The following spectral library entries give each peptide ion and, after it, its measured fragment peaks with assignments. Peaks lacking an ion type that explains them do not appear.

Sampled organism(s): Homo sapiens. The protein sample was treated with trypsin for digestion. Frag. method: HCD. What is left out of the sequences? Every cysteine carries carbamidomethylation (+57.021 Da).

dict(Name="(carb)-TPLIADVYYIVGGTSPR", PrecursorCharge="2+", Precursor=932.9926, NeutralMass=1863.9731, peaks={510.293: (100, "int. PLIAD"), 1112.582: (87, "y10"), 355.198: (84, "b3"), 211.145: (72, "int. PL"), 574.294: (63, "y6"), 1397.724: (58, "y13"), 949.496: (57, "y9"), 673.368: (56, "y7"), 468.280: (45, "b4"), 183.149: (37, "int. PL-CO"), 1326.654: (36, "y12"), 242.113: (35, "b2"), 786.452: (32, "y8"), 224.103: (31, "b2-H2O"), 359.203: (30, "y3"), 324.228: (30, "int. PLI"), 753.415: (27, "b7"), 272.171: (18, "y2"), 609.363: (18, "int. PLIADV"), 517.273: (16, "y5"), 395.268: (14, "int. PLIA"), 1211.623: (14, "y11"), 1510.778: (13, "y14"), 327.201: (10, "a3"), 136.076: (9, "immonium Y"), 460.248: (8, "y4")})
Posterior probability: 99%

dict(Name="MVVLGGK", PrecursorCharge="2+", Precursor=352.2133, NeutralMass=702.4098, peaks={203.122: (100, "a2"), 473.310: (83, "y5"), 261.157: (69, "y3"), 374.241: (45, "y4"), 572.379: (33, "y6"), 231.117: (23, "b2"), 129.103: (21, "y1-H2O"), 147.113: (10, "y1"), 204.135: (10, "y2"), 185.166: (8, "int. VL-CO"), 186.124: (7, "y2-H2O"), 213.161: (6, "int. VL"), 130.087: (5, "y1-NH3"), 243.146: (4, "y3-H2O"), 199.145: (4, "int. VV"), 171.150: (3, "int. VV-CO"), 327.204: (3, "int. VLGG"), 330.186: (3, "b3"), 356.231: (2, "y4-H2O"), 270.182: (2, "int. VLG")})
Posterior probability: 99%